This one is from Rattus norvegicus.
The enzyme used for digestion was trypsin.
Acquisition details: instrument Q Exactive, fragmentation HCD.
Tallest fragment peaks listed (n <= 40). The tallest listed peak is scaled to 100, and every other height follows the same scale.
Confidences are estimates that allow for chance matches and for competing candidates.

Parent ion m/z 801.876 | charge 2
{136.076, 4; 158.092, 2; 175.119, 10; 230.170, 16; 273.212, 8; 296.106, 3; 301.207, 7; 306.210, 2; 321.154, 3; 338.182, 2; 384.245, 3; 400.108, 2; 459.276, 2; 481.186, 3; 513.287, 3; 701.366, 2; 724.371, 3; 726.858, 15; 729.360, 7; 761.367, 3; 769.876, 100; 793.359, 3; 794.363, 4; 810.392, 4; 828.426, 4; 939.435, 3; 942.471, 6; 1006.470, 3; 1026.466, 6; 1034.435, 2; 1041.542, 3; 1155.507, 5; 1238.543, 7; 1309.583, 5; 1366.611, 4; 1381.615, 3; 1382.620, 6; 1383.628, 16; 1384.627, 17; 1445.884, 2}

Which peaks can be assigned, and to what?
769.876	precursor-CH4SO^2
230.170	whole tag
175.119	y1
273.212	a1
301.207	b1
1238.543	y10-CH4SO
729.360	b5-CH4SO
1026.466	y8
942.471	b7-CH4SO
1155.507	y9
810.392	y6
828.426	b6-CH4SO
136.076	imm. Y
481.186	y3-NH3
513.287	b3-CH4SO
1041.542	b8-CH4SO
939.435	y7
793.359	b5
1006.470	b7
384.245	b2-CH4SO
321.154	y2-NH3
338.182	y2
158.092	y1-NH3

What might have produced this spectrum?
[+229.1629]-AM[+15.9949]ESEVNVC[+57.0215]YR
Estimated confidence: almost certain